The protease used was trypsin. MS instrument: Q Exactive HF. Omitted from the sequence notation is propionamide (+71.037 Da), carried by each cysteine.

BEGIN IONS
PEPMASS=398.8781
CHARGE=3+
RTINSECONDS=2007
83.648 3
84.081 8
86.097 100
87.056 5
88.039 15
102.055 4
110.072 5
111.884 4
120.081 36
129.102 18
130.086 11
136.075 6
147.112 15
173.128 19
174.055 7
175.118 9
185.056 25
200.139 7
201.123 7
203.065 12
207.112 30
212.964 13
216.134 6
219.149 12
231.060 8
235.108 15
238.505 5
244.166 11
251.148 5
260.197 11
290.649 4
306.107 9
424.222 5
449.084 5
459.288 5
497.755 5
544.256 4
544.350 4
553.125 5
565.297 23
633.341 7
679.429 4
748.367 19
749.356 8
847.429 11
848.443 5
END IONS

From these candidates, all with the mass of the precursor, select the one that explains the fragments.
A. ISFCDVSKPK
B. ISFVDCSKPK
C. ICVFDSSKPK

Final answer: B, ISFVDCSKPK. The b and y ion matches total 7 for A, 9 for B and 3 for C.

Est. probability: 0.99
Fragment annotation: 147.11 [y(1)] | 244.17 [y(2)] | 459.29 [y(4)] | 633.34 [y(5)] | 748.37 [y(6)] | 847.43 [y(7)] | 424.22 [y(7)++] | 497.76 [y(8)++] | 201.12 [b(2)] | 129.10 [y(1)-H2O] | 130.09 [y(1)-NH3] | 173.13 [a(2)] | 207.11 [SF-CO internal] | 216.13 [SK internal] | 235.11 [SF internal] | 84.08 [imm K-NH3] | 86.10 [imm L/I] | 88.04 [imm D] | 120.08 [imm F]